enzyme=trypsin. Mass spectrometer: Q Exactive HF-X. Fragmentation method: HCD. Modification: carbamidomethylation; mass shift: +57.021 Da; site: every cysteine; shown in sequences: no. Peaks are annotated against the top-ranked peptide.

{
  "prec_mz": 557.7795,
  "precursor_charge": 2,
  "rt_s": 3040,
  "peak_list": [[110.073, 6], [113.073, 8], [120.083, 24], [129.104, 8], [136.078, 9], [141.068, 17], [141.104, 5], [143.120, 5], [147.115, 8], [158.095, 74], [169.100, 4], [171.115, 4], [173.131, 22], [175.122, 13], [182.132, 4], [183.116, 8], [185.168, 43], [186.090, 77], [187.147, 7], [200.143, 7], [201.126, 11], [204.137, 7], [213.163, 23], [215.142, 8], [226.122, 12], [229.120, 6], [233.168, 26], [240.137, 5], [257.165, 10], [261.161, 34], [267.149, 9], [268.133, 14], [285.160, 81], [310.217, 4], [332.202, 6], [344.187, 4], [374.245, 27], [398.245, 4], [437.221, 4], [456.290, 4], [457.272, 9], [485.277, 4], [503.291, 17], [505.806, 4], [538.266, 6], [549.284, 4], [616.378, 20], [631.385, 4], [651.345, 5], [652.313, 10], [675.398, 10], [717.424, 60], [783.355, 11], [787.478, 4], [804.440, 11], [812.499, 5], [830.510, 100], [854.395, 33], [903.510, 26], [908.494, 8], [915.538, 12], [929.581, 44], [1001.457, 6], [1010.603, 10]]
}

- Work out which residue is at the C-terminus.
  Arginine, symbol R.

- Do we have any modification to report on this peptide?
  No, there is none to report.

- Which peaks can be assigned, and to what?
  175.122 [y1 +R]; 437.221 [y3 +FD]; 652.313 [y5 +TN]; 783.355 [y6 +M]; 854.395 [y7 +A]; 1001.457 [y8 +F]; 261.161 [b2 +LF]; 332.202 [b3 +A]; 158.095 [y1-NH3]; 233.168 [a2]; 120.083 [Imm-F]

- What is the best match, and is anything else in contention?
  {"LFAMTNFDR": 0.99}
Likely co-fragmented peptide: NAVLTLELGGK, charge 2, m/z 557.84; its peaks: 147.115 [y1]; 186.090 [b2]; 204.137 [y2]; 285.160 [b3]; 374.245 [y4]; 398.245 [b4]; 503.291 [y5]; 616.378 [y6]; 717.424 [y7]; 830.510 [y8]; 929.581 [y9]